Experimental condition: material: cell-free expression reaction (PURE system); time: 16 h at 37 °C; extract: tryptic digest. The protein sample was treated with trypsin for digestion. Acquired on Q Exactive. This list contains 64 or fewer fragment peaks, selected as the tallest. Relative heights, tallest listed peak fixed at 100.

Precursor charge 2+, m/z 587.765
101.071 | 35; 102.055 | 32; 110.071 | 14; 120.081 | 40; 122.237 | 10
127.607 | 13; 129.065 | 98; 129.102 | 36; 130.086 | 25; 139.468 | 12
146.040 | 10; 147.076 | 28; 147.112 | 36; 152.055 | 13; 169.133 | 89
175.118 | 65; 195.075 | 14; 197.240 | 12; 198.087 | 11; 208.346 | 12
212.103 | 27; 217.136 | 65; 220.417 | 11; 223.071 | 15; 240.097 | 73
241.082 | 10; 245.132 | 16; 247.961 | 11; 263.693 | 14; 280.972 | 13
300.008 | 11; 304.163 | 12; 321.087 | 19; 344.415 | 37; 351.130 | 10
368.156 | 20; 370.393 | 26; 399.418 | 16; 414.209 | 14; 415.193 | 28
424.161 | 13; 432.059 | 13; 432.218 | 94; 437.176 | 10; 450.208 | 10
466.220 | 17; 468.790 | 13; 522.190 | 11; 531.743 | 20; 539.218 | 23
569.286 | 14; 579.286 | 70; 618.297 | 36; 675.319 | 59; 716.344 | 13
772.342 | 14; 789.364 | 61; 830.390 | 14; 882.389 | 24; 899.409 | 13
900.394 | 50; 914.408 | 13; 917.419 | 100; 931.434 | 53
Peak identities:
y1 175.118
y2 304.163
y3 432.218
y4 618.297
y5 675.319
y6 789.364
y7 917.419
y3-18 414.209
y3-17 415.193
y6-17 772.342
y7-18 899.409
y7-17 900.394
y7-18(2+) 450.208
b2-18 240.097
b2-17 241.082
b3-18 368.156
b5-18 539.218
a1 102.055
immonium Q 101.071
Best hit: EQQNGWQER
Confidence: 99%
Formula: C48H71N17O18 | Calculated monoisotopic mass: 1173.5163 Da | Bond coverage: 7 of 8 | From protein: Cell division protein ZapB (zapB, P0AF38) | Order not shown by the fragments: E1-Q2
Further peaks fit a co-eluting peptide: LMTNHGGGNFK (2+, m/z 588.28): y1 147.112, b2 245.132, y6 579.286, y7 716.344, y8 830.390, b9 882.389, y9 931.434